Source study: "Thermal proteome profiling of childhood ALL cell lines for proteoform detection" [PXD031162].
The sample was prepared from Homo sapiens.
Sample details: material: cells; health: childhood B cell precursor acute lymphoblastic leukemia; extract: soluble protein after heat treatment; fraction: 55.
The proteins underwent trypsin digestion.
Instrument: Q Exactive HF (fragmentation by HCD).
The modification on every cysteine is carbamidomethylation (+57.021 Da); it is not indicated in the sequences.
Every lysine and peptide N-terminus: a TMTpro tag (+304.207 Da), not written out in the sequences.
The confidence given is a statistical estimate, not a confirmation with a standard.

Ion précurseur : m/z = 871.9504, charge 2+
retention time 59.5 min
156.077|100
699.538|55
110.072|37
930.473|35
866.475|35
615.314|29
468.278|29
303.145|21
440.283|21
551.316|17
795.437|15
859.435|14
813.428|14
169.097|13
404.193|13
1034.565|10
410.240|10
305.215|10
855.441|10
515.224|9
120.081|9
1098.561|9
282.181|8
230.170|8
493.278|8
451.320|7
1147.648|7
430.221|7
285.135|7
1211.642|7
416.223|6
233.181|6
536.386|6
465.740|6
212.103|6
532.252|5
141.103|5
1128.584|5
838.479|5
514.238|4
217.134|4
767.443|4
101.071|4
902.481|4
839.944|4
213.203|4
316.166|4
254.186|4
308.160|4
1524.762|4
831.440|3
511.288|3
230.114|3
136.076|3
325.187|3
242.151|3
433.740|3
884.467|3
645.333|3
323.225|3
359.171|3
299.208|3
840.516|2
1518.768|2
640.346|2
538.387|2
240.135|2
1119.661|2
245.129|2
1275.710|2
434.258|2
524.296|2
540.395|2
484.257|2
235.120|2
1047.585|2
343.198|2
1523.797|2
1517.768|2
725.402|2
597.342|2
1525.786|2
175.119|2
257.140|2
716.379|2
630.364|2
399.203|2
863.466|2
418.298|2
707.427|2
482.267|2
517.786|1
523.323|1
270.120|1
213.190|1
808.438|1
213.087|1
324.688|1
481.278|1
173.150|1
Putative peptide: YM(ox)PFAPAIQTFH
Probability: 0.99
Competing matches: nothing close
Chemical formula: C77[13C]7H120N16[15N]2O20S
Precursor mass error: +2.3 ppm
Species: Homo sapiens
Fragment assignments:
y1: 156.077
imm. H: 110.072
b5: 930.473
b5-CH4SO: 866.475
b2: 615.314
b1: 468.278
y2: 303.145
a1: 440.283
b2-CH4SO: 551.316
b4-CH4SO: 795.437
b4: 859.435
y7: 813.428
int(AP): 169.097
y3: 404.193
b7-CH4SO: 1034.565
int(PAIQ): 410.240
cleaved tag: 305.215
y4-NH3: 515.224
imm. F: 120.081
b7: 1098.561
int(PAI): 282.181
b8-CH4SO: 1147.648
y2-H2O: 285.135
b8: 1211.642
int(QT-H2O): 212.103
y4: 532.252
int(AP-CO): 141.103
y10: 1128.584
y4-H2O: 514.238
int(PF-CO): 217.134
imm. Q: 101.071
a5: 902.481
int(PFA): 316.166
a4: 831.440
int(PAIQT): 511.288
int(QT): 230.114
imm. Y: 136.076
int(IQT-H2O): 325.187
int(IQ): 242.151
y8: 884.467
y5: 645.333
int(APA): 240.135
int(PF): 245.129
b9-CH4SO: 1275.710
int(PFAPA): 484.257
int(IQT): 343.198
int(PFAPAI): 597.342
y6: 716.379